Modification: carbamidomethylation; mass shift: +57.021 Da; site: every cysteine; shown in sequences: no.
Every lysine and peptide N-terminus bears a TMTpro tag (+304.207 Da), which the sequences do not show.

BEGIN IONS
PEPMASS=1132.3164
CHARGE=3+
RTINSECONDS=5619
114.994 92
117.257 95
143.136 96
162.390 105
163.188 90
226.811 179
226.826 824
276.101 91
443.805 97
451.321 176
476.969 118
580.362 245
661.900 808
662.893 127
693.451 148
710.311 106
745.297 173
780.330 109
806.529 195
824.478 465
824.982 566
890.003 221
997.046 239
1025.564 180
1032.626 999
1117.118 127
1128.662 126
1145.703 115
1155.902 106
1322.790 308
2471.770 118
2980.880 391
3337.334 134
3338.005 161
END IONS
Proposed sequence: SKGNVIDPLDMVDGISLPELLEK
How sure: 0.99
Modified residues: only the fixed ones | Calculated monoisotopic mass: 3393.9251 Da | Share of listed intensity explained: 59% | Bonds covered: 11 of 22 | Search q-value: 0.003 | Observed mass: 3393.927 Da
Explained peaks:
451.321	y1
580.362	y2
693.451	y3
806.529	y4
1032.626	y6
1145.703	y7
1322.790	b7
661.900	b7²⁺
824.478	b10²⁺
890.003	b11²⁺
997.046	b13²⁺
1025.564	b14²⁺
1117.118	b16-NH3²⁺
824.982	b10²⁺+i

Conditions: Protein cleavage by trypsin. MS instrument: Orbitrap Fusion Lumos.